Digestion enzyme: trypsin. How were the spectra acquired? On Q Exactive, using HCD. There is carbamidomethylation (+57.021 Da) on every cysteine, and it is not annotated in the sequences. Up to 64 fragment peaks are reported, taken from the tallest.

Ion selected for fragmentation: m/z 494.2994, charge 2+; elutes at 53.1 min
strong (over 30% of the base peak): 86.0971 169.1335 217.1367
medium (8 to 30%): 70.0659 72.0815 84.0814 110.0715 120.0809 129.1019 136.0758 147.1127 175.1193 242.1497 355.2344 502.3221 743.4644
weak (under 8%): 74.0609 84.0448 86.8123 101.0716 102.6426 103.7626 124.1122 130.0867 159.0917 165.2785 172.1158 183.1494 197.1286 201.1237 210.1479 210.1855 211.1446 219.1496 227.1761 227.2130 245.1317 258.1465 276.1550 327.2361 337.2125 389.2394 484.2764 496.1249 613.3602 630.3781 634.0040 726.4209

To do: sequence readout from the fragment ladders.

Taking the precursor at m/z 494.2994 with its charge of 2+, we get a neutral mass of 986.584 Da.

y ladder, starting at 19.018 for water plus a proton, read from the C-terminus:
y1 147.1127: +128.0949 = K
y2 276.1550: +129.0423 = E
y3 389.2394: +113.0844 = L/I
y4 502.3221: +113.0827 = L/I
y5 630.3781: +128.0560 = Q
y6 743.4644: +113.0863 = L/I
Subtract the last y ion from the whole peptide (MH+): 244.13 = a mass that would fit F + P, or L/I + M

Reading, N- to C-terminus: [gap 244.13]LQLLEK (unresolved stretches are given as masses). L stands for leucine or isoleucine, which have the same mass.

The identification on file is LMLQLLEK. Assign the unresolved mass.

The gap of 244.13 is LM, calculated 244.125.
Whole peptide: calculated 986.583 Da, measured 986.584.

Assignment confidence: 99%
Fragment ions: y1 = 147.1127 | y2 = 276.1550 | y3 = 389.2394 | y4 = 502.3221 | y5 = 630.3781 | y6 = 743.4644 | b2 = 245.1317 | y1-18 = 129.1019 | y1-17 = 130.0867 | y2-18 = 258.1465 | y5-17 = 613.3602 | a2 = 217.1367 | internal LL = 227.1761 | internal LQ = 242.1497 | internal LQL = 355.2344 | internal QLLE = 484.2764 | imm. E-18 = 84.0448 | imm. K-17 = 84.0814 | imm. L/I = 86.0971 | imm. Q = 101.0716